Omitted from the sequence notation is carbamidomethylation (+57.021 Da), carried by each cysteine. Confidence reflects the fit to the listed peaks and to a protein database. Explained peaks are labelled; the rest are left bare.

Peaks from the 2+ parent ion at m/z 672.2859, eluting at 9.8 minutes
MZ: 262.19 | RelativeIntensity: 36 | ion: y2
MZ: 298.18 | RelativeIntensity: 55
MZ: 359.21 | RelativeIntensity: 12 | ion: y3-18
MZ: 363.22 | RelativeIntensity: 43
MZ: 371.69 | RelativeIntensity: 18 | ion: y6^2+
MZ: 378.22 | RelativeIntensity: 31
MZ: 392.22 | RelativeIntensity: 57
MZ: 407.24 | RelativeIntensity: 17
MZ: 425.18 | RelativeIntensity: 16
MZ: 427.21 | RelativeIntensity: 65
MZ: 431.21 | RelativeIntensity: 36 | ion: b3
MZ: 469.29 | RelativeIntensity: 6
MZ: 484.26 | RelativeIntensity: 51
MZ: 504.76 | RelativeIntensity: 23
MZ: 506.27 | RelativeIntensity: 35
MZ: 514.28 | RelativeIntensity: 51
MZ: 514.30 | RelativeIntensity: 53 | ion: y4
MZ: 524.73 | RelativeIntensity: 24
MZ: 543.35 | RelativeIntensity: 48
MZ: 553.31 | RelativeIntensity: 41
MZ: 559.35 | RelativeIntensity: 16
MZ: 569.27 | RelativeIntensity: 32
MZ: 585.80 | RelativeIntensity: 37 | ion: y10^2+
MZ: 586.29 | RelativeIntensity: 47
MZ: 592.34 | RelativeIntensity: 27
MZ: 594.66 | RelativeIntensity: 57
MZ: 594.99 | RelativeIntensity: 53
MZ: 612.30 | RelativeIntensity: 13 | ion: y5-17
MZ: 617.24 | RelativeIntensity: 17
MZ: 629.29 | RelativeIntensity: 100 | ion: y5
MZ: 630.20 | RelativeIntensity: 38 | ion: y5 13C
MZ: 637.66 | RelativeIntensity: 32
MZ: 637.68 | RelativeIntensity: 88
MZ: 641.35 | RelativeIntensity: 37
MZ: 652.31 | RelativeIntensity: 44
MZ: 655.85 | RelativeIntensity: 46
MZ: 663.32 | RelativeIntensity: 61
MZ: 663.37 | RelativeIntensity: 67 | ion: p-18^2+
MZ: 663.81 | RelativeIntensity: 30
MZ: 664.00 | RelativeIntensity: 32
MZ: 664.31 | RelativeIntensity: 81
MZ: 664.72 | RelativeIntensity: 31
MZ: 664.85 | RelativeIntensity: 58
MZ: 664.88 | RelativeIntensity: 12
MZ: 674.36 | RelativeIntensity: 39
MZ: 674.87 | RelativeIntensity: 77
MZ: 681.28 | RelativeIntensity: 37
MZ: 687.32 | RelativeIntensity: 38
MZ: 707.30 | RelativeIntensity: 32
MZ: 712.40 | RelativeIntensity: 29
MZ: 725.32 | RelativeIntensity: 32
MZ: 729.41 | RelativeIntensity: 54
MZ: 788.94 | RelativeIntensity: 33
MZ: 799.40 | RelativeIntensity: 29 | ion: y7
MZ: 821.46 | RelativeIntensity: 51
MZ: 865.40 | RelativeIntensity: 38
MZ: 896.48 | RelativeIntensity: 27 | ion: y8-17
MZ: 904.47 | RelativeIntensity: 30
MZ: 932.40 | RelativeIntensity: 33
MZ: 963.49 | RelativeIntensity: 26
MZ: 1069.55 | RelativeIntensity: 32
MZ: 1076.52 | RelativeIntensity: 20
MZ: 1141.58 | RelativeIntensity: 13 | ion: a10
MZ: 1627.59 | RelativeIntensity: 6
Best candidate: [+42.0106]-MEQNGLDHDSR
Conf.: near certain, 99%
Mods: acetylation on the N-terminus
Chemical formula: C52H82N18O22S
Calculated monoisotopic mass: 1342.5572 Da
Mass error: +0.1 ppm
Cleavages seen: 7 of 10
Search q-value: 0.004
Protein match: Vacuolar protein sorting-associated protein 8 (VPS8, P39702)
Position in protein: 1-11
Species: Saccharomyces cerevisiae

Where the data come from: Sampled organism(s): Saccharomyces cerevisiae. Sample details: strain: BY4741; material: isolated vacuoles; genotype: vps35 deletion; time: stationary phase. Proteolysis: trypsin. Low-resolution MS/MS; allow 0.5 m/z on fragment masses.